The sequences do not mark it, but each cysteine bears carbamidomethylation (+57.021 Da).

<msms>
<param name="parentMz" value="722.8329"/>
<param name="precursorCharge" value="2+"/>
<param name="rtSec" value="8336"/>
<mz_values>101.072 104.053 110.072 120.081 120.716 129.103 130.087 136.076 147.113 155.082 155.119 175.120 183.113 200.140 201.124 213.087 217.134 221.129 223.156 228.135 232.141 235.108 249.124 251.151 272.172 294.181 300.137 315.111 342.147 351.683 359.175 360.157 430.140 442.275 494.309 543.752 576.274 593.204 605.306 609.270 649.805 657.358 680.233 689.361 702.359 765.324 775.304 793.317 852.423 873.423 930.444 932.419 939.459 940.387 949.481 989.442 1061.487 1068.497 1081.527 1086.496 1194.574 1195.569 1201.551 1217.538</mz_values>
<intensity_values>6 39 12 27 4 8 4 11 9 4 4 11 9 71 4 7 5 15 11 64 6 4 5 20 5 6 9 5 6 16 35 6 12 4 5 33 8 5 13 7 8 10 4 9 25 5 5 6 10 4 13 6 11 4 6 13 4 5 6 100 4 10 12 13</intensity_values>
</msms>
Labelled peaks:
ion	m/z
immonium M	104.053
immonium F	120.081
y1-H2O	129.103
y1-NH3	130.087
immonium Y	136.076
y1	147.113
int PG	155.082
int SL-H2O	183.113
a2	200.140
int SL	201.124
b2	228.135
y2	294.181
int PGC	315.111
b3-NH3	342.147
b3	359.175
int PGCD	430.140
y9 2+	543.752
int PGCDY	593.204
y10 2+	609.270
y5	657.358
int PGCDYS	680.233
y7	932.419
y8	989.442
y9	1086.496
y10	1217.538
Proposed sequence: NLMPGCDYSLFK
ID confidence: 99%
Modifications: only the fixed ones
Calculated mass: 1443.6527 Da
Precursor error: -1.0 ppm
Cleavages seen: 7 of 11
Neutral mass: 1443.651 Da
Peptide ends: one end was not made by the enzyme
Stretches of unproven order: N1-L2, C6-D7, Y8-L10

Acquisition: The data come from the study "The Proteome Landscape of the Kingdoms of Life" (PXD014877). The sample: organism: Gallus gallus; fraction: high-pH fraction 7. The peptides come from proteins digested with trypsin. These are HCD spectra acquired on Q Exactive.